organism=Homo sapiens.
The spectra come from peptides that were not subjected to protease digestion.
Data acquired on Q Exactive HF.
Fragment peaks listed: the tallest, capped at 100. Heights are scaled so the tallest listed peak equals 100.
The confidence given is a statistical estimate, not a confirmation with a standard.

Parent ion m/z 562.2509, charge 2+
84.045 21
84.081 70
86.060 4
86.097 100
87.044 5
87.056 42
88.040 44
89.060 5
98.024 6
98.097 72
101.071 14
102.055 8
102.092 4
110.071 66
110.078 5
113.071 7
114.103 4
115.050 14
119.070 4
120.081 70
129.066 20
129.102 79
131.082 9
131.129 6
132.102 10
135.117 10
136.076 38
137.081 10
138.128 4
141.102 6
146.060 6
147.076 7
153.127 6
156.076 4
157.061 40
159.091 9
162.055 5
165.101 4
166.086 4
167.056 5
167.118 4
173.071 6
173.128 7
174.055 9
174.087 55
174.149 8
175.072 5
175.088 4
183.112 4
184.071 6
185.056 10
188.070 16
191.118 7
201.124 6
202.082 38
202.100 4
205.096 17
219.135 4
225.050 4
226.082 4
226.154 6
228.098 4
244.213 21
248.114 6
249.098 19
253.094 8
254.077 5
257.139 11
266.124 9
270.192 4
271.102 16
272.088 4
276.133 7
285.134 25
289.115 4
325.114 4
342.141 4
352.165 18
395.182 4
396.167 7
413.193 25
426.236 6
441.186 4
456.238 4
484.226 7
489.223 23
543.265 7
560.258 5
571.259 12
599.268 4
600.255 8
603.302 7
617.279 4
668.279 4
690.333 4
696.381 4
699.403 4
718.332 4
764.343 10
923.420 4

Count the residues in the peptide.
Length: 9 residues.

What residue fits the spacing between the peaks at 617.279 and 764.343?
Between the peaks lies a gap of 147.064, matching phenylalanine (F), for which the residue mass is 147.068.

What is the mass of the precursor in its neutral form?
By the relation M = (m/z − 1.00728) × 2, M is 1122.487 Da.

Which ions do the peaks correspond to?
84.045	Imm-Q-NH3
87.056	a(1)
101.071	Imm-Q
110.071	Imm-H
120.081	Imm-F
159.091	Imm-W
174.087	a(2)
175.088	a(2) 13C
184.071	b(2)-H2O
185.056	b(2)-NH3
202.082	b(2)
205.096	y(1)
271.102	b(3)-H2O
272.088	b(3)-NH3
289.115	b(3)
342.141	b(4)-H2O
352.165	y(2)
413.193	int(FQH)
484.226	int(AFQH)
489.223	y(3)
560.258	int(FQHF)
599.268	y(4)-H2O
600.255	y(4)-NH3
617.279	y(4)
764.343	y(5)

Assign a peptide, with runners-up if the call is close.
NSSAFQHFW, 99%

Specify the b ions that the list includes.
b2 and b3.

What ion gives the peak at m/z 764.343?
m/z 764.343 corresponds to y(5), i.e. the last 5 residues (FQHFW), charge 1+.

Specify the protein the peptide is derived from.
Protein mono-ADP-ribosyltransferase PARP16 (PARP16, Q8N5Y8), residues 309 to 317.